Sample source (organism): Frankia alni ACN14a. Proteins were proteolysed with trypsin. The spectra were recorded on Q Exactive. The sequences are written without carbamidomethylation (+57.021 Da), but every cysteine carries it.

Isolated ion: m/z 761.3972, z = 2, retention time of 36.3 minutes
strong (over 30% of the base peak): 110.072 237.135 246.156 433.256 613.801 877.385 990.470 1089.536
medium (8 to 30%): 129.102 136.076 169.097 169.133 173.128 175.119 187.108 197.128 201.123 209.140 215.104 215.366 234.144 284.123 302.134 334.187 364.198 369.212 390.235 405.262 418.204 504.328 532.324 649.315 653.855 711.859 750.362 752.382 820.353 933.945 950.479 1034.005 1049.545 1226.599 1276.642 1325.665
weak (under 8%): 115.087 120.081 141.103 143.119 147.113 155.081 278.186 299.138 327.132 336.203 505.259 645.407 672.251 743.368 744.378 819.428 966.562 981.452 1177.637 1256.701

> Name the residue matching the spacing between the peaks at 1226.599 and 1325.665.
The separation is 99.066, consistent with valine (V) at residue mass 99.068.

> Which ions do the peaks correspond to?
175.119 y1+ | 246.156 y2+ | 418.204 y4+ | 877.385 y8+ | 990.470 y9+ | 1089.536 y10+ | 1226.599 y11+ | 613.801 y11++ | 1325.665 y12+ | 711.859 y13++ | 197.128 b2+ | 433.256 b4+ | 532.324 b5+ | 645.407 b6+ | 1276.642 b12+ | 278.186 b3-H2O+ | 169.133 a2+ | 405.262 a4+ | 504.328 a5+ | 209.140 internal-VH-CO | 237.135 internal-VH | 334.187 internal-PVH | 336.203 internal-VHV | 110.072 imm. H

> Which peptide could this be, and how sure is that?
VPVHVIGCLEGDAR, firm, 99%
Probable co-eluting peptide: VDSIDDSGDTVKVTVTGSDGVSK (3+), giving 147.113 y1+ | 215.104 b2+ | 234.144 y2+ | 302.134 b3+ | 390.235 y4+ | 505.259 y5+ | 649.315 y7+ | 750.362 y8+ | 950.479 y10+ | 1049.545 y11+ | 1177.637 y12+